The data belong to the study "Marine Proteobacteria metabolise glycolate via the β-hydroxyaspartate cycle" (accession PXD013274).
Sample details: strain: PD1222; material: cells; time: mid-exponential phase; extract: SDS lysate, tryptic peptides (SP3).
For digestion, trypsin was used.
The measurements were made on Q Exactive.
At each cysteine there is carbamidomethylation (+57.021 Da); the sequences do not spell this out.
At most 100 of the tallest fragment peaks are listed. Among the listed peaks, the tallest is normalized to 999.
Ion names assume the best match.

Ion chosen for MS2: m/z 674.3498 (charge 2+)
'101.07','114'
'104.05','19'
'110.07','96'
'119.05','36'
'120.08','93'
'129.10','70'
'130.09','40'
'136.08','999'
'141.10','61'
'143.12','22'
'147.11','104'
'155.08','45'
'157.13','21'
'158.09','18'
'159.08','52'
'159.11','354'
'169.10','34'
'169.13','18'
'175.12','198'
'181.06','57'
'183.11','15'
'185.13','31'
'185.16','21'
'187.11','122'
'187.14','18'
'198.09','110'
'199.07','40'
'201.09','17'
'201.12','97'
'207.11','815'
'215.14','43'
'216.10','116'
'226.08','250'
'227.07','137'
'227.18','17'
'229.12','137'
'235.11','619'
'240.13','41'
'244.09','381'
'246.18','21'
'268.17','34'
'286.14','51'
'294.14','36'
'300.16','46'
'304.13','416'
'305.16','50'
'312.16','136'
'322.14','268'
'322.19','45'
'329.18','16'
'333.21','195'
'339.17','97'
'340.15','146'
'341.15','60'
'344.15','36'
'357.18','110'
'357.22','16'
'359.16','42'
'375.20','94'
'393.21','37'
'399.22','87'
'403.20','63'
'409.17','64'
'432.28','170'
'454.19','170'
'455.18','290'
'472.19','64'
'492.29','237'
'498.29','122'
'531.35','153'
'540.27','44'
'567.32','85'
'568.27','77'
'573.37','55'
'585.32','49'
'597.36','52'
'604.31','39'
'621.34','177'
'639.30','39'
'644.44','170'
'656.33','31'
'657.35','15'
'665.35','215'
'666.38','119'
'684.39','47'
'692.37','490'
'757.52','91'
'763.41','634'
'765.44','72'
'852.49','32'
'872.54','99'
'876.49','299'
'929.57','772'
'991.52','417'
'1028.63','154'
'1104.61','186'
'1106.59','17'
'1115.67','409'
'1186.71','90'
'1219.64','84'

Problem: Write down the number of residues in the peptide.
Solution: 12 residues long.

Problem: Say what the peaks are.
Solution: y1+ +R = 175.12, y2+ +F = 322.19, y4+ +GL = 492.29, y5+ +E = 621.34, y6+ +A = 692.37, y7+ +A = 763.41, y8+ +L = 876.49, y9+ +D = 991.52, y10+ +I = 1104.61, y11+ +D = 1219.64, b2+ +QD = 244.09, b3+ +I = 357.18, b6+ +DLA = 656.33, y1-NH3+ = 158.09, y2-NH3+ = 305.16, y5-NH3+ = 604.31, b2-H2O+ = 226.08, b2-NH3+ = 227.07, b3-H2O+ = 339.17, b3-NH3+ = 340.15, b4-NH3+ = 455.18, b5-NH3+ = 568.27, b6-NH3+ = 639.30, a1+ = 101.07, a2+ = 216.10, a3+ = 329.18, parent-H2O++ = 665.35, int DLA = 300.16, int DID = 344.15, imm(F) = 120.08

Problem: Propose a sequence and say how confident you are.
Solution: QDIDLAAEGLFR (prob. 99%)

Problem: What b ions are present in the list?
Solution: b2, b3 and b6.

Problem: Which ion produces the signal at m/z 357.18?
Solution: The peak at m/z 357.18 is b3+: the first 3 residues (QDI), charge 1+.

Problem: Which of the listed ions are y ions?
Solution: y1, y2, y4, y5, y6, y7, y8, y9, y10 and y11.

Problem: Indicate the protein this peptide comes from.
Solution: SRPBCC family protein (Pden_1810, A1B313), residues 7 to 18.